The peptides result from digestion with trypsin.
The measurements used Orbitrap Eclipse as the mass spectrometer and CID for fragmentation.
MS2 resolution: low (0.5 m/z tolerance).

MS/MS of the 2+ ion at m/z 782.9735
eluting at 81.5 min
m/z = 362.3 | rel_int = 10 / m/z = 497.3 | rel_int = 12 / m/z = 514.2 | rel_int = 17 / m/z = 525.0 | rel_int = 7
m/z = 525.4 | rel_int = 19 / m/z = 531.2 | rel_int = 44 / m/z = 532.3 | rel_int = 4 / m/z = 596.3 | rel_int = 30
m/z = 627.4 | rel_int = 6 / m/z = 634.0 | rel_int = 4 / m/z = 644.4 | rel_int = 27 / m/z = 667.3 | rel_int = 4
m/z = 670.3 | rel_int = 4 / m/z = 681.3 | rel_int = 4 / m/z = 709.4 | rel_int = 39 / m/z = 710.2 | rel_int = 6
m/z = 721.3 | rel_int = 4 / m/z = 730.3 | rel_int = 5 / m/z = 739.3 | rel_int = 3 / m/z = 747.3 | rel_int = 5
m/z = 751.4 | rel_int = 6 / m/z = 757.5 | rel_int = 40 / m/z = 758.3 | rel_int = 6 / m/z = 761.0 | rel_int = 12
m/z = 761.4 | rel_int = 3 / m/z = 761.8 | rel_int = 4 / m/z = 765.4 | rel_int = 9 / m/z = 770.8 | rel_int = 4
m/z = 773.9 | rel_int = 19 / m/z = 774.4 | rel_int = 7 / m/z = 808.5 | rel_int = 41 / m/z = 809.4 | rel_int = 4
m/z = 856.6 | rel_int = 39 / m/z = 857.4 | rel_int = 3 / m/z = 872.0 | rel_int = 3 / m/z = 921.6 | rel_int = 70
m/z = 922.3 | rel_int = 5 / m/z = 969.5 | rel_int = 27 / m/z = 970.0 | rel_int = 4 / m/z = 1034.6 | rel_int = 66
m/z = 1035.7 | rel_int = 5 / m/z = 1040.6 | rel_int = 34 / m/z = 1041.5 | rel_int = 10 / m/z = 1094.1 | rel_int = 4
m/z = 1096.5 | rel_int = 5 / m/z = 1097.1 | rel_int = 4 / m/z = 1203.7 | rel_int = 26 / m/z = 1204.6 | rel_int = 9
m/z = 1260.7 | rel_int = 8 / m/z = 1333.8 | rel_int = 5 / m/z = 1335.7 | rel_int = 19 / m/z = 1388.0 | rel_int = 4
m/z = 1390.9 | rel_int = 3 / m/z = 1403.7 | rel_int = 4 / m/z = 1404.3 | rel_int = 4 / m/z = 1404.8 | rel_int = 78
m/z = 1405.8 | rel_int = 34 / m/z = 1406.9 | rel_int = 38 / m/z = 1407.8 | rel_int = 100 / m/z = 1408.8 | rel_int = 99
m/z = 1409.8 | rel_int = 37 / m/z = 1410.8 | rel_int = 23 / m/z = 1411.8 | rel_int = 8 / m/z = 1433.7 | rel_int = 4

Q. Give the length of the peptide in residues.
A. Peptide length = 12 residues.

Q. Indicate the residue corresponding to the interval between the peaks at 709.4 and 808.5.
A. Observed 99.1, residue mass 99.1, matched to valine (V).

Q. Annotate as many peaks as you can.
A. y5 (531.2) | y6 (644.4) | y7 (757.5) | y8 (856.6) | y9 (969.5) | y10 (1040.6) | y11 (1203.7) | b1 (362.3) | b2 (525.4) | b3 (596.3) | b4 (709.4) | b5 (808.5) | b6 (921.6) | b7 (1034.6) | b11 (1390.9) | y5-NH3 (514.2) | y6-NH3 (627.4) | a2 (497.3) | precursor-H2O++ (773.9) | y5 isotope (532.3) | y7 isotope (758.3) | b5 isotope (809.4) | y8 isotope (857.4) | b7 isotope (1035.7) | y10 isotope (1041.5) | y11 isotope (1204.6)

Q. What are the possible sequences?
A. (tmtpro)-GYALVILPATSR
Certainty: near certain, 99%
Alternatives: nothing close

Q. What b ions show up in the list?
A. b1, b2, b3, b4, b5, b6, b7 and b11.